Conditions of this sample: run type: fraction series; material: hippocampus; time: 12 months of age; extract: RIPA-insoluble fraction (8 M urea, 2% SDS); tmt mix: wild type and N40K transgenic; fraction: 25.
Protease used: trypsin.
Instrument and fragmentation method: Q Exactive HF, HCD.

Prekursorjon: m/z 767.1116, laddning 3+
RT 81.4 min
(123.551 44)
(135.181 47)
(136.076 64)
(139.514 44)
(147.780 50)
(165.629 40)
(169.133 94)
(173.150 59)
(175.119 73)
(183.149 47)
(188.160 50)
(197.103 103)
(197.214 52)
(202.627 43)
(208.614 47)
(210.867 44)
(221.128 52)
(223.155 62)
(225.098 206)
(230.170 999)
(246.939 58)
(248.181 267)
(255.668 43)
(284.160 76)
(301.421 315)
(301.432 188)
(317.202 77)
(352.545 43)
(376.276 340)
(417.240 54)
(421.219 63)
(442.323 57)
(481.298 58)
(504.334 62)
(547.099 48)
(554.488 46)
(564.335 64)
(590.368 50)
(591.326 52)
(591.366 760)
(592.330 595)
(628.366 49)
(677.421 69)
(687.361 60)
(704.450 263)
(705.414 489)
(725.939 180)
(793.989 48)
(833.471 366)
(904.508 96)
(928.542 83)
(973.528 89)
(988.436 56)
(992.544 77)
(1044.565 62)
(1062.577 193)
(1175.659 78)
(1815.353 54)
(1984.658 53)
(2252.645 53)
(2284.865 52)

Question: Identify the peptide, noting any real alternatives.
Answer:
#1 [TMT6plex]-SFQIQASALPVSHISQK[TMT6plex] (99%)

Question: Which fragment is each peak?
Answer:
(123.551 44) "?"
(135.181 47) "?"
(136.076 64) "?"
(139.514 44) "?"
(147.780 50) "?"
(165.629 40) "?"
(169.133 94) "?"
(173.150 59) "?"
(175.119 73) "?"
(183.149 47) "?"
(188.160 50) "?"
(197.103 103) "internal SH-CO"
(197.214 52) "?"
(202.627 43) "?"
(208.614 47) "?"
(210.867 44) "?"
(221.128 52) "?"
(223.155 62) "?"
(225.098 206) "internal SH"
(230.170 999) "intact tag"
(246.939 58) "?"
(248.181 267) "?"
(255.668 43) "?"
(284.160 76) "internal PVS"
(301.421 315) "?"
(301.432 188) "?"
(317.202 77) "b(1)+"
(352.545 43) "?"
(376.276 340) "y(1)+"
(417.240 54) "?"
(421.219 63) "internal PVSH"
(442.323 57) "?"
(481.298 58) "?"
(504.334 62) "y(2)+"
(547.099 48) "?"
(554.488 46) "?"
(564.335 64) "a(3)+"
(590.368 50) "?"
(591.326 52) "?"
(591.366 760) "y(3)+"
(592.330 595) "b(3)+"
(628.366 49) "?"
(677.421 69) "a(4)+"
(687.361 60) "?"
(704.450 263) "y(4)+"
(705.414 489) "b(4)+"
(725.939 180) "?"
(793.989 48) "?"
(833.471 366) "b(5)+"
(904.508 96) "b(6)+"
(928.542 83) "y(6)+"
(973.528 89) "b(7)-H2O+"
(988.436 56) "?"
(992.544 77) "?"
(1044.565 62) "b(8)-H2O+"
(1062.577 193) "b(8)+"
(1175.659 78) "b(9)+"
(1815.353 54) "?"
(1984.658 53) "?"
(2252.645 53) "?"
(2284.865 52) "?"

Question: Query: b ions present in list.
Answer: b1, b3, b4, b5, b6, b8 and b9.

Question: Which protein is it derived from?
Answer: Intermembrane lipid transfer protein VPS13A (Vps13a, Q5H8C4), residues 805 to 821.